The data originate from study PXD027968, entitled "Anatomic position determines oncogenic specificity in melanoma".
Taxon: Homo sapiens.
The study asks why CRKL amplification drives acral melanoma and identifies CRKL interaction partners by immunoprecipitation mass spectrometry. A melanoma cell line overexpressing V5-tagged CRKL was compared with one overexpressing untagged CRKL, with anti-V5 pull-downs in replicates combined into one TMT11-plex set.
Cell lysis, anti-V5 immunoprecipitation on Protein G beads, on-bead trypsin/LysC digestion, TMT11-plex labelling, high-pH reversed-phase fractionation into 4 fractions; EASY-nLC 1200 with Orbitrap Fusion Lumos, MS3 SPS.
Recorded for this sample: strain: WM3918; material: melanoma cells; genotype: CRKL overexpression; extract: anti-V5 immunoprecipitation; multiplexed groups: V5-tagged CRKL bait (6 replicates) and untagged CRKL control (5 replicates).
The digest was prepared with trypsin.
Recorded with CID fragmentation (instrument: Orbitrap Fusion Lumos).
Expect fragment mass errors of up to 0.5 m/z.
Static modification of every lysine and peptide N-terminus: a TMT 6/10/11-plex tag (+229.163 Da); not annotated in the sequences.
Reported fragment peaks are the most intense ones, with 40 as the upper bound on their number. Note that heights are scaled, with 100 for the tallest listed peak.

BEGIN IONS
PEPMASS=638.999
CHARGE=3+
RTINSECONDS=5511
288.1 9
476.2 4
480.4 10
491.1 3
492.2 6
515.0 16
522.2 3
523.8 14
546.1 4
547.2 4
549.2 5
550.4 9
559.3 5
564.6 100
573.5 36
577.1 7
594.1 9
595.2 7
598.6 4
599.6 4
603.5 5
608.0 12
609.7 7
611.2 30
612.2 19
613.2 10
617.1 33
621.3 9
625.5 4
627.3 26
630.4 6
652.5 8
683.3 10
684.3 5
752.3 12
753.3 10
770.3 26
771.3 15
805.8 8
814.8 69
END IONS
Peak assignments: y(3) (288.1) | b(7) 2+ (480.4) | b(8) 2+ (523.8) | a(3) (549.2) | b(3)-H2O (559.3) | b(9) 2+ (573.5) | b(3) (577.1) | y(6) (612.2) | y(6) isotope (613.2) | b(10) 2+ (617.1) | y(7) (683.3) | y(7) isotope (684.3) | y(8) (770.3) | b(14) 2+ (814.8)
Peptide: YPSPPMGSVSAPNLPTA (0.90)
PTMs: only the fixed ones
Molecular formula: C83[13C]4H136N19[15N]O26S
Bonds covered: 7 of 16
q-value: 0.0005
Neutral mass: 1913.975 Da